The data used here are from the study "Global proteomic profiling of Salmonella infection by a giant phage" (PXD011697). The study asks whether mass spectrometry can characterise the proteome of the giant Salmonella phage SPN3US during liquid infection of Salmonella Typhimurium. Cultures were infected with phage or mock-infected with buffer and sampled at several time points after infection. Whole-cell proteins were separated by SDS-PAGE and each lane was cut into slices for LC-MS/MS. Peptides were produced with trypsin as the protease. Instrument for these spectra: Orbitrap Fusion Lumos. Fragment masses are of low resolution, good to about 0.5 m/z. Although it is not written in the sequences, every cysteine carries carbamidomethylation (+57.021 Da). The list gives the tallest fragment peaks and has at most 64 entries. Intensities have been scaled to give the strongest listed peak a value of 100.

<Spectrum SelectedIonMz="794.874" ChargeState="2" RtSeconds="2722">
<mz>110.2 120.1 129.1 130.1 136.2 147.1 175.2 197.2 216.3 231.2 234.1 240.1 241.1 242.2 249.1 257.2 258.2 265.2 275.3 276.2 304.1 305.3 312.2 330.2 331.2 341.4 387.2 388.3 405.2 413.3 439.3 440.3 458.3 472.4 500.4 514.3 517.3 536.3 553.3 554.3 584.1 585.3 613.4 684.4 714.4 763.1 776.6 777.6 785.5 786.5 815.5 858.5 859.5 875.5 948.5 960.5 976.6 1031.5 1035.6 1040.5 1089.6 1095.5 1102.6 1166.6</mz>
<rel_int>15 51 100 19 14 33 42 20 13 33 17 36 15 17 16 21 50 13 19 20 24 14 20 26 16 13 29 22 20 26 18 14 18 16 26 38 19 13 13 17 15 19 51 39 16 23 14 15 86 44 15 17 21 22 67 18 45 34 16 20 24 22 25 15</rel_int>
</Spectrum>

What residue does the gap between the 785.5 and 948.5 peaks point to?
A gap of 163.0 fits tyrosine (Y), residue mass 163.1.

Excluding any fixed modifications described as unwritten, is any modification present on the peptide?
Yes, as follows: oxidation on M6.

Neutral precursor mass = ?
Taking the proton mass 1.00728 off the m/z and then multiplying by 2 gives 1587.733 Da.

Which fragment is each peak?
{"immonium H": 110.2, "immonium F": 120.1, "immonium Y": 136.2, "a2": 147.1, "y1 or b2": 175.2, "b3-H2O": 304.1, "y2": 312.2, "b4-H2O": 405.2, "y3": 413.3, "y4": 514.3, "y10^2": 584.1, "y5": 613.4, "y6": 684.4, "y7": 785.5, "y8": 948.5, "b9": 976.6, "y9": 1095.5, "y10": 1166.6}

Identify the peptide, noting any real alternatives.
SSFTAM[Oxidation]YTAVTTHR
Posterior probability: 99%

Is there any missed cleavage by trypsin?
No site was missed.

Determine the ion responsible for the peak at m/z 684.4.
The m/z 684.4 peak is y6, meaning the last 6 residues (AVTTHR), charge 1+.